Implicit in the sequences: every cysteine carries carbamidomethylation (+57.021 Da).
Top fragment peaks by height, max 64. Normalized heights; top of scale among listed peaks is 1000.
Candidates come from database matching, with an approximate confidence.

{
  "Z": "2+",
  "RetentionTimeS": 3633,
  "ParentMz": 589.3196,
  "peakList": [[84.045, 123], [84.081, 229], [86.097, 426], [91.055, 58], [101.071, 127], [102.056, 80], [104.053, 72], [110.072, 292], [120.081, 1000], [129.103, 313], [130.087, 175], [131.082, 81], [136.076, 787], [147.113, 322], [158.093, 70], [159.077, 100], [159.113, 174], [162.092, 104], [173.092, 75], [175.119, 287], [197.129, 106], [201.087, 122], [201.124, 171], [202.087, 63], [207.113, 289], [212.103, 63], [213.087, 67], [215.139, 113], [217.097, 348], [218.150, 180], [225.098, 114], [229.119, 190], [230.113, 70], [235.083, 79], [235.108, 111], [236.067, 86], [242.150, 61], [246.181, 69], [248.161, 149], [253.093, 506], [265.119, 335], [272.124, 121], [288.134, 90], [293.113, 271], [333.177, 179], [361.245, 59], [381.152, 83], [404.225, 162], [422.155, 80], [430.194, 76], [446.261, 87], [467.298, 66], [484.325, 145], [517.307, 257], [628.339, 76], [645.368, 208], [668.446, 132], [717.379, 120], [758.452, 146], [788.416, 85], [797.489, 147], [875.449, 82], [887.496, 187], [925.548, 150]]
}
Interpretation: DHQEALPVLR
Probability: 99%
PTMs: none
Precursor mass error: -0.4 ppm
Observed mass: 1176.625 Da
Order not shown by the fragments: D1-H2, A5-L6, P7-L9
Peak assignments: 84.045 (imm(E-H2O)) | 86.097 (imm(L/I)) | 101.071 (imm(Q)) | 102.056 (imm(E)) | 110.072 (imm(H)) | 158.093 (y1-NH3+) | 175.119 (y1+) | 225.098 (a2+) | 235.083 (b2-H2O+) | 253.093 (b2+) | 381.152 (b3+) | 467.298 (y4-NH3+) | 484.325 (y4+) | 668.446 (y6+) | 797.489 (y7+) | 925.548 (y8+)

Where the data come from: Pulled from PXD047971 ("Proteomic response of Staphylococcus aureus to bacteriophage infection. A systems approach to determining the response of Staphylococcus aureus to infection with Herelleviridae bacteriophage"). The sample under study is from Staphylococcus aureus. The study asks how a phage-resistant clinical Staphylococcus aureus strain of sequence type 239 responds to infection with a Herelleviridae phage. Exponential cultures were either infected with phage vB_SauM-515A1 at MOI 10 or left uninfected for 30 min, in three biological replicates, and analysed by proteomics alongside transcriptomics. Conditions of this sample: strain: SA191REV (sequence type 239); material: cells; medium: LB. Peptides were generated by digestion with trypsin. Instrument of acquisition: Q Exactive HF.